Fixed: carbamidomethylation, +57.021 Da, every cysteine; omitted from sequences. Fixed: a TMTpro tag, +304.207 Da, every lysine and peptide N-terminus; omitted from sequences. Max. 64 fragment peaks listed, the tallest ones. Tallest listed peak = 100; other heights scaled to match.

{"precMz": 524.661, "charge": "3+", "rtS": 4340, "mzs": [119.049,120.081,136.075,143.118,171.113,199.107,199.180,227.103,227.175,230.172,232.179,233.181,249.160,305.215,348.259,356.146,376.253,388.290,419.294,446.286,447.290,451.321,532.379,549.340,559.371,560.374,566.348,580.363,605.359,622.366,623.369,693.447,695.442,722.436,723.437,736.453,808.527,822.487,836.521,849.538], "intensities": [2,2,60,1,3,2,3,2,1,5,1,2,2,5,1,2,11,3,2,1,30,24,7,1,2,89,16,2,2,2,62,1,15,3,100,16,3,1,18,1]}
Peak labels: imm Y = 136.075, internal-LG-CO = 143.118, internal-LG = 171.113, internal-IL-CO = 199.180, internal-IL = 227.175, intact tag = 305.215, a1 = 348.259, b1 = 376.253, a2 = 419.294, b2 = 447.290, y1 = 451.321, a3 = 532.379, b3 = 560.374, y2 = 566.348, y3-H2O = 605.359, y3 = 623.369, a4 = 695.442, b4 = 723.437, y4 = 736.453, a5 = 808.527, b5 = 836.521, y5 = 849.538
Likeliest peptide: AALYILGDK
Confidence: confident, 99%
Lower-ranked matches: none found
Modifications: only the fixed ones | Matched intensity: 93% | Backbone bonds with an ion: 8 of 8 | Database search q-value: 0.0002 | Organism: Homo sapiens | Precursor neutral mass: 1570.961 Da

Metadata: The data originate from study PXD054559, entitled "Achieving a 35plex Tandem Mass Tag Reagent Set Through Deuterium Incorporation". Source species: Homo sapiens. Sample conditions: material: cells. Protease for the digest: trypsin. Dissociation method: HCD.